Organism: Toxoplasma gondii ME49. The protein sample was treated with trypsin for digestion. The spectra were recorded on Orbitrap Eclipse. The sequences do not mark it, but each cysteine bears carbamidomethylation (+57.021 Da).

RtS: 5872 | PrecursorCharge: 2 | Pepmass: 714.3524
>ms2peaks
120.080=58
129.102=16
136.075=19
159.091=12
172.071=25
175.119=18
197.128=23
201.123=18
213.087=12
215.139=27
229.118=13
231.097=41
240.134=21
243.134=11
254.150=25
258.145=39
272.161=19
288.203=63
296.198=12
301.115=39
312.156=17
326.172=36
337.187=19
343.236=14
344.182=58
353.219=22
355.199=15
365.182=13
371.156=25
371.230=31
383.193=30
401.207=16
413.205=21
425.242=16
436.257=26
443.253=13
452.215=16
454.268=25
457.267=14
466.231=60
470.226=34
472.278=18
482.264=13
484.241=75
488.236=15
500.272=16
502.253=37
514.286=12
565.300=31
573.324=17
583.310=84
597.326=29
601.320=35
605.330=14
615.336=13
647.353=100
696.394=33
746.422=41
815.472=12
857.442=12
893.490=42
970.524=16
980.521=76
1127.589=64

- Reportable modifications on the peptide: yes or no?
  No, none.

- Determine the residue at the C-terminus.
  Arginine, written R.

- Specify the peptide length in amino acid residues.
  The peptide has 12 residues.

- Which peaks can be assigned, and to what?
  175.119 y1 +R, 288.203 y2 +I, 647.353 y5 +PFD, 746.422 y6 +V, 893.490 y7 +F, 980.521 y8 +S, 1127.589 y9 +F, 172.071 b2 +NG, 301.115 b3 +E, 120.080 Imm-F

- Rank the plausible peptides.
  #1 NGEFSFVPFDIR (prob. 99%)

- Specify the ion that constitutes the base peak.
  The signal at m/z 647.353 is annotated y5: the last 5 residues (PFDIR), charge 1+.

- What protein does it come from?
  Bacterial alpha-2-macroglobulin MG10 domain-containing protein (TGME49_215910, A0A125YHY7), residues 302 to 313.